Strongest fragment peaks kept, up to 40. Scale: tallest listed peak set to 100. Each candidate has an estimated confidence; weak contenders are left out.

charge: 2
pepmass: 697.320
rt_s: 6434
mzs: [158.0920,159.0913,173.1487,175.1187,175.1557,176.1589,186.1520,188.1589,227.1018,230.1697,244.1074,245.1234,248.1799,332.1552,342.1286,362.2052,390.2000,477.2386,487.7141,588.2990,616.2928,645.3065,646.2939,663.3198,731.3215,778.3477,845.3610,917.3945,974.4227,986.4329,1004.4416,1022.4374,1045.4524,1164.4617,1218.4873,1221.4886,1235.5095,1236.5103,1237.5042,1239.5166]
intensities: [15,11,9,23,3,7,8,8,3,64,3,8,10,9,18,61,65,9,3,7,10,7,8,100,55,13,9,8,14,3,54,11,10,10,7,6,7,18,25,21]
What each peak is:
158.0920  y1-17
159.0913  Imm-W
175.1187  y1
227.1018  internal-PE
230.1697  intact tag
244.1074  internal-WG
245.1234  y2-17
332.1552  y3-17
342.1286  internal-PED
362.2052  a1
390.2000  b1
477.2386  y5
588.2990  a3
616.2928  b3
645.3065  y6-18
646.2939  y6-17
663.3198  y6
731.3215  b4
778.3477  y7
917.3945  b5
974.4227  b6
986.4329  y9-18
1004.4416  y9
1045.4524  b7
Proposed sequence: [+229.1629]-C[+57.0215]PEDWGASSR
Probability: 99%
Modifications: a TMT 6/10/11-plex tag on the N-terminus and carbamidomethylation on C1
Molecular formula: C55[13C]4H89N16[15N]O20S
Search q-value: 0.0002
Neutral mass: 1392.625 Da
Order taken from the database: P2-E3

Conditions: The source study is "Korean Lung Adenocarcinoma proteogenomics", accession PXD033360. Organism(s): Homo sapiens. Conditions of this sample: material: lung tissue; clinical group: never-smoker lung adenocarcinoma without EGFR or ALK alteration; extract: tryptic peptides, high-pH reversed-phase fraction, global proteome; fraction: 24. Proteolytic enzyme: trypsin. The peptide ions were fragmented by HCD; the mass spectrometer was Q Exactive.